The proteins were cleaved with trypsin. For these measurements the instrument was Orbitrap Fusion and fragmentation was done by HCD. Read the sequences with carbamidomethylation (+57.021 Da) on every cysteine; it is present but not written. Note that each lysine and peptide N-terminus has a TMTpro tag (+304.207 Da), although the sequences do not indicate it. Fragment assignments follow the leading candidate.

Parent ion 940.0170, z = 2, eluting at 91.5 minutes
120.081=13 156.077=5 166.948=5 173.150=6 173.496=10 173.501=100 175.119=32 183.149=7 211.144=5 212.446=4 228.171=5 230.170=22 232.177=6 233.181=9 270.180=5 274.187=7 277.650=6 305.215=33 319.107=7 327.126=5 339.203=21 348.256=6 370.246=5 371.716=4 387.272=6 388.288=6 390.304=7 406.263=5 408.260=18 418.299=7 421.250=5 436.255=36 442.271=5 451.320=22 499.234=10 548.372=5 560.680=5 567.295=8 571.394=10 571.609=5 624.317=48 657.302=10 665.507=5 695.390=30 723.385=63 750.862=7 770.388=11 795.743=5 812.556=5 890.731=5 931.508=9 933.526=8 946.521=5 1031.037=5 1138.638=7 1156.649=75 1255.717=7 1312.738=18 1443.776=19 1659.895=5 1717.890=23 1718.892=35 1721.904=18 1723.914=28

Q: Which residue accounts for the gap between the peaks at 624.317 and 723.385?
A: That is a gap of 99.068, so it matches valine (V) (residue mass 99.068).

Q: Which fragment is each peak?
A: 175.119 y1, 274.187 y2, 387.272 y3, 571.394 y5, 946.521 y8, 1156.649 y10, 1255.717 y11, 1312.738 y12, 1443.776 y13, 436.255 b1, 567.295 b2, 624.317 b3, 723.385 b4, 933.526 b6, 370.246 y3-NH3, 1138.638 y10-H2O, 408.260 a1, 695.390 a4, 931.508 precursor-NH3 2+, 183.149 int(PL-CO), 211.144 int(PL), 319.107 int(CSA), 339.203 int(PLQ), 499.234 int(PLQC), 657.302 int(PLQCSA), 305.215 tag ion

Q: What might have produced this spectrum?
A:
1) MMGVPLQCSALLVR: 99%

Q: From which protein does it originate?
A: Glutamate decarboxylase 2 (Gad2, Q05683), residues 397 to 410.